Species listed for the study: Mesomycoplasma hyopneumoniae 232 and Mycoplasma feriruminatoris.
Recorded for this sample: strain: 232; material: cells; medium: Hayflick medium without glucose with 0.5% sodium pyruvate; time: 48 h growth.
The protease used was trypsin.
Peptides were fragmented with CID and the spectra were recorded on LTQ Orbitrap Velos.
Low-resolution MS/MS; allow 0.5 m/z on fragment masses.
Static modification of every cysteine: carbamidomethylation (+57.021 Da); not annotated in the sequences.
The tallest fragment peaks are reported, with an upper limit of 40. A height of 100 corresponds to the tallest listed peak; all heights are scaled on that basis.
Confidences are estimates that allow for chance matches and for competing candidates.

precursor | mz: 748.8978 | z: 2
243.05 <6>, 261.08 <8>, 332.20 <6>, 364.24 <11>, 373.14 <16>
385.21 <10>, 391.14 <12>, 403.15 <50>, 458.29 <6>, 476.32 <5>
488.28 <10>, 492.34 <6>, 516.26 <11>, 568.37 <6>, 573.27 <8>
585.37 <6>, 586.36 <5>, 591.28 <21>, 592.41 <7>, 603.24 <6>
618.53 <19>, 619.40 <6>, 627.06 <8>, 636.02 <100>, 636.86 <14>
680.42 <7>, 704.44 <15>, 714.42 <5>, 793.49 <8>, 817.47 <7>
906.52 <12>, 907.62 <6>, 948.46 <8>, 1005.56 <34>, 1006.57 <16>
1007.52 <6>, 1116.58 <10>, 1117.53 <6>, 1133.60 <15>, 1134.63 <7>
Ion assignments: 636.02 [y12++]; 1005.56 [y10+]; 591.28 [y6+]; 1006.57 [y10+ isotope]; 704.44 [y7+]; 1133.60 [y11+]; 906.52 [b8+]; 364.24 [b3+]; 516.26 [y5-H2O+]; 1116.58 [y11-NH3+]; 627.06 [y12-H2O++]; 793.49 [b7+]; 573.27 [y6-H2O+]; 948.46 [y9+]; 817.47 [y8+]; 680.42 [b6+]; 1134.63 [y11+ isotope]; 592.41 [y6+ isotope]; 1117.53 [y11-NH3+ isotope]; 332.20 [y3+]; 907.62 [b8+ isotope]; 492.34 [b4+]
Top hit: IIHQGMLLGSDGQK, probability 0.99
Mods: none
Calculated monoisotopic mass: 1495.7817 Da
Explained intensity: 63%
Cleavages seen: 8 of 13
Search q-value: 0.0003
Organism: Mesomycoplasma hyopneumoniae
Order not shown by the fragments: G9-D11, G12-K14